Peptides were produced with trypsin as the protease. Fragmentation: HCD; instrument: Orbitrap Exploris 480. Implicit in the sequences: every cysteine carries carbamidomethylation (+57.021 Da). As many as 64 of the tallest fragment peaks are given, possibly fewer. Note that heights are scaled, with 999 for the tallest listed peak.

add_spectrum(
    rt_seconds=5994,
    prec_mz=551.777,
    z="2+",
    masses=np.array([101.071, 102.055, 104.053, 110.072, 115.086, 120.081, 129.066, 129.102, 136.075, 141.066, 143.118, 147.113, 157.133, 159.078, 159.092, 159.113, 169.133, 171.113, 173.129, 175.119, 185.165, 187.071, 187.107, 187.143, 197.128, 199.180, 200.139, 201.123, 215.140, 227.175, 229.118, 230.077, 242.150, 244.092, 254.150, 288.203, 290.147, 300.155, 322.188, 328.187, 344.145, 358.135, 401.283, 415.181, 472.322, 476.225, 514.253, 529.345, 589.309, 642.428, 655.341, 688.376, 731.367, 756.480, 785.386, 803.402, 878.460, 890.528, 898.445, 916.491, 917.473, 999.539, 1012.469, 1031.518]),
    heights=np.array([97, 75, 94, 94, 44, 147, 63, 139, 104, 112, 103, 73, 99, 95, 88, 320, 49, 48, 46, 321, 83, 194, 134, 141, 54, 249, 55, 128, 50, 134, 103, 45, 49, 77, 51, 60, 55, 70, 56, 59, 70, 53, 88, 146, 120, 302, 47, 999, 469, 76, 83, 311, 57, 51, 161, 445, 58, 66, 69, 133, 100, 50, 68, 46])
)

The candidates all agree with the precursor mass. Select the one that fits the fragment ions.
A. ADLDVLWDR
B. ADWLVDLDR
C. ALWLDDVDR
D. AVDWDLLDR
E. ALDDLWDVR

ADLDVLWDR (A). Matched fragment ions of the b and y series: 12 for A, 5 for B, 3 for C, 4 for D and 6 for E.

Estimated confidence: very high
Assigned peaks: 159.078 a2, 159.092 immonium W, 175.119 y1, 187.071 b2, 290.147 y2, 300.155 b3, 328.187 internal LDV, 344.145 internal DLD, 415.181 b4, 476.225 y3, 514.253 b5, 589.309 y4, 688.376 y5, 785.386 y6-H2O, 803.402 y6, 916.491 y7, 1031.518 y8
Likely also present: LLDQGQAGDNIGALIR, 3+, precursor 551.97. Ions: 227.175 b2, 288.203 y2, 472.322 y4, 529.345 y5, 642.428 y6, 655.341 b6, 1012.469 b10